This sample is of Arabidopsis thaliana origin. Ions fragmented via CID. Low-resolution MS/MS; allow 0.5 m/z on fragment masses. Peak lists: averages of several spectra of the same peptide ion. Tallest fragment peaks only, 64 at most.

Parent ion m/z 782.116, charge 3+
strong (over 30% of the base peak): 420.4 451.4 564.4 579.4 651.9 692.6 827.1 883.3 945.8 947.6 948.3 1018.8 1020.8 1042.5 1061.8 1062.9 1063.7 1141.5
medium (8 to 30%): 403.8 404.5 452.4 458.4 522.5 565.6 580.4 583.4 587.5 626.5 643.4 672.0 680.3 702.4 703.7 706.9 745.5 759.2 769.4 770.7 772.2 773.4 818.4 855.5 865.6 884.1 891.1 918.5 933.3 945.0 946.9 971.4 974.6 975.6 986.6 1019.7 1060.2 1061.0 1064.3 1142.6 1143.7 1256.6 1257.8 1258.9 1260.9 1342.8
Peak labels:
- 451.4: y1 +K(+304.21)
- 522.5: y2 +A
- 579.4: y3 +G
- 692.6: y4 +I
- 651.9: y10++
- 759.2: y12++ +DV
- 971.4: y16++
- 404.5: b1 +(+304.21)-V
- 1042.5: b7
- 770.7: b12++
- 827.1: b13++ +L
- 883.3: b14++ +I
- 947.6: b16++ +GA
- 452.4: y1 iso1
- 580.4: y3 iso1
Potential peptides:
- (+304.21)-VPLVDDVPDNGNLIGAK(+304.21) | 0.99
Cleavages seen: 8 of 16
Protein match: Alpha-amylase 3, chloroplastic (AMY3, Q94A41)
Protein's organism: Arabidopsis thaliana